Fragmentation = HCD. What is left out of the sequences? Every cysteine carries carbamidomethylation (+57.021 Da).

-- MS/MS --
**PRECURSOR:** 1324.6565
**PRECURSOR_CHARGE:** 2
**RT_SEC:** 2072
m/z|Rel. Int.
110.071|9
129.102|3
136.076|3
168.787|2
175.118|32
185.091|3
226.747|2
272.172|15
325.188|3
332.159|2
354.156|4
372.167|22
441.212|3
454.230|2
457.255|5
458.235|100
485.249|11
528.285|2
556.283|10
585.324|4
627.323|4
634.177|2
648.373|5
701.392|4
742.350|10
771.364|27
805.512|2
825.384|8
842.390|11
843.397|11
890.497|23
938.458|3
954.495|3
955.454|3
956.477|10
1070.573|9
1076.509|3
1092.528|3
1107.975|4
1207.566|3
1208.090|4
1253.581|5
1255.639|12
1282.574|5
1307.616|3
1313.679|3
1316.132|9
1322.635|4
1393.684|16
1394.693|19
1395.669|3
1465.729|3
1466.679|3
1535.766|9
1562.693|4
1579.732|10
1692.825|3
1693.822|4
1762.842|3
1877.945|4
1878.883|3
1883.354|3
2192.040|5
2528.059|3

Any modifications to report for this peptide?
No, none to report.

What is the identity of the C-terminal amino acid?
The residue is arginine (R).

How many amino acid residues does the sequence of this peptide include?
The peptide has 26 residues.

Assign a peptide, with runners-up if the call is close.
FSHLAADTIINGGATSHLAPTDPADR (high)

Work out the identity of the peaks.
y4+ 458.235, y1+ 175.118, y7+ 771.364, b3+ 372.167, b8+ 843.397, b4+ 485.249, y8+ 842.390, b9+ 956.477, y16+ 1579.732, b5+ 556.283, b7+ 742.350, imm H 110.071, parent-NH3++ 1316.132, b8-H2O+ 825.384, a4+ 457.255, b17+ 1693.822, b3-H2O+ 354.156, b19+ 1877.945, b6+ 627.323, y16-NH3+ 1562.693, y17+ 1692.825, b9-H2O+ 938.458, y10+ 1092.528, y4-NH3+ 441.212